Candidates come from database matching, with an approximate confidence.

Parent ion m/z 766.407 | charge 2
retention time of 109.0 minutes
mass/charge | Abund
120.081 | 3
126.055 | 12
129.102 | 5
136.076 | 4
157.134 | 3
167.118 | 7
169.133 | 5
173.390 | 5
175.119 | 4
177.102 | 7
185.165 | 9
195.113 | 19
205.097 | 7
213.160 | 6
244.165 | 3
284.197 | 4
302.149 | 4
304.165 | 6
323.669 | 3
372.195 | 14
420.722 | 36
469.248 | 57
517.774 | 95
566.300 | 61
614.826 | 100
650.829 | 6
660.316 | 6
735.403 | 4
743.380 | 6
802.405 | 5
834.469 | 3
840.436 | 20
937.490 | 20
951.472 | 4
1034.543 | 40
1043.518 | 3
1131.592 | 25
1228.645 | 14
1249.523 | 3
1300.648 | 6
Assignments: y1 +R (175.119), y7 (743.380), y7++ (372.195), y8 +P (840.436), y8++ (420.722), y9 +P (937.490), y9++ (469.248), y10 +P (1034.543), y10++ (517.774), y11 +P (1131.592), y11++ (566.300), y12 +P (1228.645), y12++ (614.826), b2 +GF (205.097), b3 +V (304.165), a2 (177.102), int. PP-CO (167.118), int. PP (195.113), immonium F (120.081), immonium Y (136.076)
Shortlist:
1. GFVPPPPPPPYGPGR, probability 0.99
Mods: none
Elemental formula: C75H106N18O17
Calculated mass: 1530.7983 Da
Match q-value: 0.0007
Neutral mass: 1530.799 Da
Termini: one end was not made by the enzyme

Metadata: Recorded for this sample: organism: human gut microbiota; material: fecal microbes (stool). The digestion used trypsin. Fragmentation: HCD; instrument: Orbitrap Fusion.